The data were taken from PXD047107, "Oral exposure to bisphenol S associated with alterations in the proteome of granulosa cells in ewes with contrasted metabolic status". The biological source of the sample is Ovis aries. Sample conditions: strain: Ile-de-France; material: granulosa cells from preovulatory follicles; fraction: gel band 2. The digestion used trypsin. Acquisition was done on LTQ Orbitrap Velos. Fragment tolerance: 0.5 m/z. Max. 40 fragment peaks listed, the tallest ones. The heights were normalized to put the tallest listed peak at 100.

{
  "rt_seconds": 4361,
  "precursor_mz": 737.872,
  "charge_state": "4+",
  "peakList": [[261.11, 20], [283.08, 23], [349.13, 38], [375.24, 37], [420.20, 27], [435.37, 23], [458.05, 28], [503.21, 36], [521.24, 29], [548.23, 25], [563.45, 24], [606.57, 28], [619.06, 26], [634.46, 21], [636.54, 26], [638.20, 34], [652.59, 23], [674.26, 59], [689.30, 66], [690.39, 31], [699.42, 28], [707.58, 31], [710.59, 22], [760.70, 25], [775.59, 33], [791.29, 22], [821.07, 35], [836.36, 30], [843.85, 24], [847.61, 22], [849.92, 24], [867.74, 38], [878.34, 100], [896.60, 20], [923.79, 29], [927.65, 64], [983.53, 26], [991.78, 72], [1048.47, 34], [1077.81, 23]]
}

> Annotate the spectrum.
y16^2+ 878.34
y18^2+ 991.78
b7-H2O 689.30
y17^2+ 927.65
y24^3+ 867.74
b3 349.13
b5-H2O 503.21
y14^2+ 821.07
y19^2+ 1048.47
b7-H2O 13C 690.39
b8-H2O 836.36
b5 521.24
y19^3+ 699.42
y8^2+ 458.05
b4 420.20
y17^3+ 619.06
y15^2+ 849.92
y23^3+ 843.85
y21^3+ 791.29
y8-H2O 896.60

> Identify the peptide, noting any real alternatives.
YGQATGEFLQVGGIHVVYDISRNPGDR
Match confidence: 99%